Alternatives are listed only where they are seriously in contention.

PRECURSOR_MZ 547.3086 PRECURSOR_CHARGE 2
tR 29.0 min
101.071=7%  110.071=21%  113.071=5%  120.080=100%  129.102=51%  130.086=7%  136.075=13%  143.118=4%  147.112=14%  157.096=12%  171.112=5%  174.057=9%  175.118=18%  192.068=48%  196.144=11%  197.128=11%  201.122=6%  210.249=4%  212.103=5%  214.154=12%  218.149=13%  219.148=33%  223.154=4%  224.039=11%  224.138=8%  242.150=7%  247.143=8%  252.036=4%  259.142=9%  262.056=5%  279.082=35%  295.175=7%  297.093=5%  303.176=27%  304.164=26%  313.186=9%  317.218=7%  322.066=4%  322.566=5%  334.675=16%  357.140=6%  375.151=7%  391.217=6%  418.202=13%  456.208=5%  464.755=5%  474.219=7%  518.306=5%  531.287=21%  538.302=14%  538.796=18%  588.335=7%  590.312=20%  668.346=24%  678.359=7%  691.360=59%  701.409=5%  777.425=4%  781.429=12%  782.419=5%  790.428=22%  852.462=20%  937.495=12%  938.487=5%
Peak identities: 175.118 y1 | 303.176 y3 | 418.202 y4 | 531.287 y5 | 668.346 y6 | 334.675 y6++ | 781.429 y7 | 391.217 y7++ | 852.462 y8 | 242.150 b2 | 313.186 b3 | 224.138 b2-H2O | 295.175 b3-H2O | 101.071 a1 | 214.154 a2 | 538.302 precursor-H2O++ | 538.796 precursor-NH3++ | 110.071 imm H
Peptide call: QLALHIDGAR (99%)
Modified residues: none | Formula: C47H80N16O14 | Calculated mass: 1092.6040 Da | Mass error: -1.2 ppm | Explained intensity: 28% | Cleavages seen: 7 of 9 | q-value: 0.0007

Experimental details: Protein digestion was performed with trypsin. The instrument used was Q Exactive HF.